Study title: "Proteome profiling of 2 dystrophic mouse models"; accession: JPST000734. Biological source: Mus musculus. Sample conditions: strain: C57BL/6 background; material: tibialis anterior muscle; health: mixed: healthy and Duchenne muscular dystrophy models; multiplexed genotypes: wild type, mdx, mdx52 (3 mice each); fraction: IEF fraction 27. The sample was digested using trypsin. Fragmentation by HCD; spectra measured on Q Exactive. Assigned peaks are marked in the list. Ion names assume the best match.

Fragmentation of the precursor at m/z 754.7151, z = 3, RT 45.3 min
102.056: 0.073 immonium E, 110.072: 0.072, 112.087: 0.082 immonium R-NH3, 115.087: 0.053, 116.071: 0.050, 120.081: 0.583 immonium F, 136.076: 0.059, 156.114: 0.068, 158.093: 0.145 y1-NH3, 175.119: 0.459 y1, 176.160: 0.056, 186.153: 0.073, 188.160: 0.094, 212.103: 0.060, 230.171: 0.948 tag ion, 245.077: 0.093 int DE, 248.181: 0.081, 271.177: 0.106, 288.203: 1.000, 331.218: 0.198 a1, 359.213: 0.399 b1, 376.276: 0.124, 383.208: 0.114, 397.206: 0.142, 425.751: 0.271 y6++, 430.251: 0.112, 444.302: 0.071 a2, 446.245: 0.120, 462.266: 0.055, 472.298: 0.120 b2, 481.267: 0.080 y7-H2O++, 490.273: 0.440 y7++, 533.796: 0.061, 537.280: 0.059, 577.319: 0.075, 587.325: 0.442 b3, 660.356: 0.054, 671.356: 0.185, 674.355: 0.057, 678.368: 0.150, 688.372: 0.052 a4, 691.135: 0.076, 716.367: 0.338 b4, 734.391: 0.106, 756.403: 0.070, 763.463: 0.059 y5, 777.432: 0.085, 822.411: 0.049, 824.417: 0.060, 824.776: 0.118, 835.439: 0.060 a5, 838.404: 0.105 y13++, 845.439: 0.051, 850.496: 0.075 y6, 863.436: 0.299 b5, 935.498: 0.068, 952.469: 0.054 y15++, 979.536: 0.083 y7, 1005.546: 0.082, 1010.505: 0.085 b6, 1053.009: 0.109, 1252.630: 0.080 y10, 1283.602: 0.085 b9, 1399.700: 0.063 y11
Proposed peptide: (tmt)-EIDEFFSADESGSSK(tmt)R (near certain)
PTMs: a TMT 6/10/11-plex tag on the N-terminus and a TMT 6/10/11-plex tag on K15
Calculated monoisotopic mass: 2261.1218 Da
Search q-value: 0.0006
Organism: Mus musculus
Order not fixed by the main ion series: S7-D9, G12-K15